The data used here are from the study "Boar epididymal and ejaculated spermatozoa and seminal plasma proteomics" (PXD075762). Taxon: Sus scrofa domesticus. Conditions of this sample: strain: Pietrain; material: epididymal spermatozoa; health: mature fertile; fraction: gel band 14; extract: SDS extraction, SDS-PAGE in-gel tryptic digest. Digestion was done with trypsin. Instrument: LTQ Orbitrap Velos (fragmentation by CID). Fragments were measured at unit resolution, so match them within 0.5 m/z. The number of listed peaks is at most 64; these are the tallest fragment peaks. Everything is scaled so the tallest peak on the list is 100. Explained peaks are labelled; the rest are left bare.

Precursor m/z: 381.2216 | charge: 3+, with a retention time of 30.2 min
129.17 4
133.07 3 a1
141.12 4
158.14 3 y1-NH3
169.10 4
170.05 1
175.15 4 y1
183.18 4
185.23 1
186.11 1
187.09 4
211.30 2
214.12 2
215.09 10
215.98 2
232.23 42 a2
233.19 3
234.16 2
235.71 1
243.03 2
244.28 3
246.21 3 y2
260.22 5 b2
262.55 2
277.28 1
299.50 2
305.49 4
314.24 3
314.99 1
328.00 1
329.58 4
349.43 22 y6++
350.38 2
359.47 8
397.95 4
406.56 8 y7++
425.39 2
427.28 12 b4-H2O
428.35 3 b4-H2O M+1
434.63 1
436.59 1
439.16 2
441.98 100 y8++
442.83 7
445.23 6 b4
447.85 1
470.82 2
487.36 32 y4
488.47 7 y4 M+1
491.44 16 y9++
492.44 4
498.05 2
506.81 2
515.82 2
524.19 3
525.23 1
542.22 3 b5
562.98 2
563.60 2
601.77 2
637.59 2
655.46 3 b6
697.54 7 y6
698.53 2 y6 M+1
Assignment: C[Carbamidomethyl]VANPIKLAR
Conf.: 0.99
Formula: C49H88N16O13S
Monoisotopic mass: 1140.6437 Da
Error: -0.7 ppm
Share of listed intensity explained: 70%
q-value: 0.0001
Measured neutral mass: 1140.643 Da
Residues whose order the peaks leave open: K7-L8